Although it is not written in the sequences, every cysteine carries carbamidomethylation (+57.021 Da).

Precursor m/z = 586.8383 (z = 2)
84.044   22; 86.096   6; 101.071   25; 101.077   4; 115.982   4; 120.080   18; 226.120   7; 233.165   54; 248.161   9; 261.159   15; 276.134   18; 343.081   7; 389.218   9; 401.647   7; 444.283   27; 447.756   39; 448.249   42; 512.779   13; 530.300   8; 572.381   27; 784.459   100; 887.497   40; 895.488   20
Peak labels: 248.16 -> y2 +TK, 444.28 -> y4 +PV, 572.38 -> y5 +K, 784.46 -> y7 +PD, 530.30 -> y9^2 +FQ, 261.16 -> b2 +LF, 389.22 -> b3 +Q, 895.49 -> y8-NH3, 447.76 -> y8-H2O^2, 448.25 -> y8-NH3^2, 233.17 -> a2, 226.12 -> internal QP, 276.13 -> internal FQ, 84.04 -> imm. Q-NH3, 86.10 -> imm. L/I, 101.07 -> imm. Q, 120.08 -> imm. F
Rank 1: LFQPDKPVTK (0.99)
Mods: none; Chemical formula: C55H89N13O15; Calculated monoisotopic mass: 1171.6601 Da; Precursor mass error: +1.7 ppm; Explained intensity: 86%; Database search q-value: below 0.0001; Protein match: SLH domain-containing protein (KIW84_012805, A0A9D5BIE7); Location: 641-650; Protein's organism: Pisum sativum; Order not fixed by the main ion series: P4-D5, P7-V8, T9-K10

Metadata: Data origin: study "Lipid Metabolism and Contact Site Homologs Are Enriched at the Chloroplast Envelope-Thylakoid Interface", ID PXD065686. The sample was obtained from Lathyrus oleraceus. The sample: material: chloroplast membrane fraction; extract: sucrose gradient membrane fraction, in-gel tryptic digest. Protease for the digest: trypsin. The instrument used was Orbitrap Eclipse.